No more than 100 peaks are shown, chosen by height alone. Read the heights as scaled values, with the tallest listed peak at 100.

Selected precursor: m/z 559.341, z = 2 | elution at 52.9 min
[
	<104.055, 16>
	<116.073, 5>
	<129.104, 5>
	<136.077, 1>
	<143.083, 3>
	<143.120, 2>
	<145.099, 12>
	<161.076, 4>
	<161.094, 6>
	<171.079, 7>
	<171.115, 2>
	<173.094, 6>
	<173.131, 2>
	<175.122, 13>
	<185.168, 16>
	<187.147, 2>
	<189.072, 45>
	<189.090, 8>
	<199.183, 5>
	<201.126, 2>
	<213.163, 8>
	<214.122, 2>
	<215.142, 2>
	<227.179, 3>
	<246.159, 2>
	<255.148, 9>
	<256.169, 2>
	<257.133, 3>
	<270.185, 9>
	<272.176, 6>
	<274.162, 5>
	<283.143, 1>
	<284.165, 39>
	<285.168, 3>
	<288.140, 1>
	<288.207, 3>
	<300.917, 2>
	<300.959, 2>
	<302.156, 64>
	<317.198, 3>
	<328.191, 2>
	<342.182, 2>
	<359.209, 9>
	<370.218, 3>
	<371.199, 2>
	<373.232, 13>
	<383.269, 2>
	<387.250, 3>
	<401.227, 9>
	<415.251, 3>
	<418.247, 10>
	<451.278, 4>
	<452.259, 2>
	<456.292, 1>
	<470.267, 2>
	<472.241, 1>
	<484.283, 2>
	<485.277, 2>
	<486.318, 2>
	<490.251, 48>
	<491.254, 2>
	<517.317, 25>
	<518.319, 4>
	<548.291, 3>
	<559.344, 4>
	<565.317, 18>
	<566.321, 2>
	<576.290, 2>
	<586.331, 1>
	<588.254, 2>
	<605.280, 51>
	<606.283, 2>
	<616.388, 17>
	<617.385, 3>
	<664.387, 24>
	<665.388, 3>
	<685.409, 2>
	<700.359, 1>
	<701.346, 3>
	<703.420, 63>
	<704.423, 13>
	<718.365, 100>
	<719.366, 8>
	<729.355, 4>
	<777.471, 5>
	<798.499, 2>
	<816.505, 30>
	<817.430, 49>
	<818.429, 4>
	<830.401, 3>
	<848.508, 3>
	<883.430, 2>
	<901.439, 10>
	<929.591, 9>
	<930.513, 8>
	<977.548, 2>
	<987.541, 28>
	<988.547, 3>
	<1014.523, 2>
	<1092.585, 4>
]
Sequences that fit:
1. STLLSVVTAAR (0.99)
Modifications: none; Chemical formula: C48H88N14O16; Monoisotopic mass: 1116.6503 Da; Intensity explained: 27%; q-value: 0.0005
Matched peaks:
mz,ion
703.420,y7
284.165,b3-18
816.505,y8
517.317,y5
616.388,y6
704.423,y7 isotope
175.122,y1
418.247,y4
929.591,y9
189.090,b2
171.079,b2-18
161.094,a2
518.319,y5 isotope
559.344,p^2
317.198,y3
617.385,y6 isotope
285.168,b3-18 isotope
798.499,y8-18
685.409,y7-18
484.283,b5-18
246.159,y2
456.292,y9-18^2

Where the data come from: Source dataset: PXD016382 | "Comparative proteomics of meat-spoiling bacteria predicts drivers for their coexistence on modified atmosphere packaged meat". Sample details: material: bacterial cells; medium: meat simulation medium; time: exponential growth phase. Peptides were produced with trypsin as the protease. The fragmentation method was HCD, and the measurements were made on Q Exactive HF-X.